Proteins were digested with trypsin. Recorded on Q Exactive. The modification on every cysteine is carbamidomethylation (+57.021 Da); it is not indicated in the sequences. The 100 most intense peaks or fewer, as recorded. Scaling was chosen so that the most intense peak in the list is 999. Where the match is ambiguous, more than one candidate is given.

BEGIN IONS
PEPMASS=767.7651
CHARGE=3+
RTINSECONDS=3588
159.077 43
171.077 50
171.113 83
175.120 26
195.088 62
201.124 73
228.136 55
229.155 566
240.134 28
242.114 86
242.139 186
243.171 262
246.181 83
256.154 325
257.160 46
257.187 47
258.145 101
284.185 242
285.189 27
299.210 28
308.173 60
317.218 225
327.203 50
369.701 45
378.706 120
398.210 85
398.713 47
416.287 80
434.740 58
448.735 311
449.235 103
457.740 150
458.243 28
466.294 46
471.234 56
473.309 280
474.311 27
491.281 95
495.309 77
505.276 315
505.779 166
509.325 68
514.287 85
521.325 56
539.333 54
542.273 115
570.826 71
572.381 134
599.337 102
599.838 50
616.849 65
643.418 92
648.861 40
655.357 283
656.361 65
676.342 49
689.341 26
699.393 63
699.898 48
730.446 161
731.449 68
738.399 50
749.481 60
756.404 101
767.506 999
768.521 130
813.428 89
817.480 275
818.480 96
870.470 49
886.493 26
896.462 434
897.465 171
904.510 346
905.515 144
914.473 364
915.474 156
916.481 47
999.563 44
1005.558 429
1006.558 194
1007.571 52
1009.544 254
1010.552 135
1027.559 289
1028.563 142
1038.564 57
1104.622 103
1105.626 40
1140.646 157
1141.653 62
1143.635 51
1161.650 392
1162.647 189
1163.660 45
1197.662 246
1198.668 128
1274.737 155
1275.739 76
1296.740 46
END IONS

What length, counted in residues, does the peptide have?
It has 24 residues.

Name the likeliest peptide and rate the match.
- HGIYALTGTIIGVTSSSAVGVAVK [0.99]

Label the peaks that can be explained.
y2+ (246.181), y3+ (317.218), y4+ (416.287), y5+ (473.309), y6+ (572.381), y7+ (643.418), y8+ (730.446), y9+ (817.480), y10+ (904.510), y11+ (1005.558), y12+ (1104.622), y13+ (1161.650), y14+ (1274.737), b2+ (195.088), b3+ (308.173), b4+ (471.234), b5+ (542.273), b6+ (655.357), b7+ (756.404), b7++ (378.706), b8+ (813.428), b9+ (914.473), b9++ (457.740), b10+ (1027.559), b10++ (514.287), b11+ (1140.646), b11++ (570.826), b12+ (1197.662), b12++ (599.337), b13+ (1296.740), b14++ (699.393), y2-NH3+ (229.155), y3-H2O+ (299.210), y10-H2O+ (886.493), y13-H2O+ (1143.635), b7-H2O+ (738.399), b7-H2O++ (369.701), b8-H2O++ (398.210), b9-H2O+ (896.462), b9-H2O++ (448.735), b10-H2O+ (1009.544), b10-H2O++ (505.276), a10+ (999.563), int TG (159.077), int GI (171.113), int VT (201.124), int AVG (228.136), int GVT-H2O (240.134), int GVT (258.145), int AVGV (327.203), b8-H2O++ isotope (398.713), b9-H2O++ isotope (449.235), b9++ isotope (458.243), y5+ isotope (474.311), b10-H2O++ isotope (505.779), b12++ isotope (599.838), b6+ isotope (656.361), b14++ isotope (699.898), y8+ isotope (731.449), y9+ isotope (818.480), b9-H2O+ isotope (897.465), y10+ isotope (905.515), b9+ isotope (915.474), b9+ 2nd isotope (916.481), y11+ isotope (1006.558), b10-H2O+ isotope (1010.552), b10+ isotope (1028.563), y12+ isotope (1105.626), b11+ isotope (1141.653), y13+ isotope (1162.647), b12+ isotope (1198.668), y14+ isotope (1275.739)

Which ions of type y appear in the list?
y2, y3, y4, y5, y6, y7, y8, y9, y10, y11, y12, y13 and y14.